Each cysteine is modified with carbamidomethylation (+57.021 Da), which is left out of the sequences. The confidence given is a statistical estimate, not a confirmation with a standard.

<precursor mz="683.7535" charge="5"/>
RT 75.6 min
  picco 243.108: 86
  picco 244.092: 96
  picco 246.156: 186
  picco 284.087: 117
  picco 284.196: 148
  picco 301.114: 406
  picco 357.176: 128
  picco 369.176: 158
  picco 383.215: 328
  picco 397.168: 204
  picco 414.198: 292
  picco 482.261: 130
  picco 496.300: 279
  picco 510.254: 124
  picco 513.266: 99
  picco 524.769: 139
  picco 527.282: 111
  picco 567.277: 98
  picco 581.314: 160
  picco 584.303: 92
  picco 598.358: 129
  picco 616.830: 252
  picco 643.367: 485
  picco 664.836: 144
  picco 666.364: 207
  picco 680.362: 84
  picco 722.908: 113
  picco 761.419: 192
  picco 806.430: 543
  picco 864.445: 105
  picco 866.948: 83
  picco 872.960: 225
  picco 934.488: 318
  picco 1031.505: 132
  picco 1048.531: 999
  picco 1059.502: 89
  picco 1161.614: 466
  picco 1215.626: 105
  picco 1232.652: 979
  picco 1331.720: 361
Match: unidentified
Neutral mass: 3413.731 Da

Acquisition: Species of origin: Escherichia coli. The protein sample was treated with trypsin for digestion. MS2 spectra: HCD, acquired on Q Exactive.